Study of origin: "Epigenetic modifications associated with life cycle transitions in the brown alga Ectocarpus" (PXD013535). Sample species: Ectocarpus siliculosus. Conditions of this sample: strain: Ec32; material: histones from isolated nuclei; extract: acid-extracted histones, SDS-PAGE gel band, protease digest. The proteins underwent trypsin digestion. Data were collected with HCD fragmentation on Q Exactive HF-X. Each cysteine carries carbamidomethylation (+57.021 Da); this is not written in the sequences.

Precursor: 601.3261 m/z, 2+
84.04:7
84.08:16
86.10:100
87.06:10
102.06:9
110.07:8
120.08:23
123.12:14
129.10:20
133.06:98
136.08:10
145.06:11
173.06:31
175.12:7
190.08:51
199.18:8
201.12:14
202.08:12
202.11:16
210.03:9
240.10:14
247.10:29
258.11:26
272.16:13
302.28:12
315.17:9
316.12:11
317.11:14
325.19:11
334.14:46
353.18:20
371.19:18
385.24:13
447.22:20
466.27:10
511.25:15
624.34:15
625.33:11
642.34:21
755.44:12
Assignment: EQILSAIISGGN - secure, 99%
Calculated mass: 1200.6350 Da; Error: +2.2 ppm; Intensity explained: 78%; Bonds covered: 8 of 11; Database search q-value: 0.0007; Protein: Uncharacterized protein (Esi_0035_0155, D7FYY7); Residues: 197-208; Observed mass: 1200.638 Da; Residues the ladder does not order: E1-Q2, L4-A6
Matched peaks:
84.04: Imm-E-H2O
86.10: Imm-L/I
87.06: Imm-N
102.06: a1
133.06: y1
145.06: internal SG
173.06: y2-NH3
190.08: y2
201.12: internal LS
202.08: internal SGG
240.10: b2-H2O
247.10: y3
258.11: b2
272.16: internal LSA
315.17: internal ISGG
316.12: y4-H2O
317.11: y4-NH3
334.14: y4
353.18: b3-H2O
371.19: b3
385.24: internal ILSA
447.22: y5
466.27: b4-H2O
624.34: b6-H2O
642.34: b6
755.44: b7